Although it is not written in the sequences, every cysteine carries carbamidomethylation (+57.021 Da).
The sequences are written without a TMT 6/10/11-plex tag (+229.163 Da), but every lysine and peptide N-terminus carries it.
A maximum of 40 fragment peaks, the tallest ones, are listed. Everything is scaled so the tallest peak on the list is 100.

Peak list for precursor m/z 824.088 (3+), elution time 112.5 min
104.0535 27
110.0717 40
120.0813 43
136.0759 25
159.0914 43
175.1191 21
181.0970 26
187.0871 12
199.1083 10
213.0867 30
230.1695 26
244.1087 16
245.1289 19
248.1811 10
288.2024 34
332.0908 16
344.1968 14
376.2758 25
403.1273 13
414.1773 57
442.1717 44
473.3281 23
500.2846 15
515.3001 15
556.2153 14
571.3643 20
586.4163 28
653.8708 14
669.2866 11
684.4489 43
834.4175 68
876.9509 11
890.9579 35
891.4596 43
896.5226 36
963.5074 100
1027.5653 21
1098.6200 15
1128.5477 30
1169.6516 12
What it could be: {"VADALTQAVAHMDDLPTAMSAL": "low, 45%"}
What each peak is:
Imm-M	104.0535
Imm-H	110.0717
cleaved tag	230.1695
b3	515.3001
b11++	653.8708
b14++	834.4175
b15++	890.9579
b15++ M+1	891.4596
b9	1098.6200
b10	1169.6516

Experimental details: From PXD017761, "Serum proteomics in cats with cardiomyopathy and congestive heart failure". The biological source of the sample is Felis catus. Experimental condition: material: serum. Cleavage enzyme: trypsin. Instrument of acquisition: Q Exactive.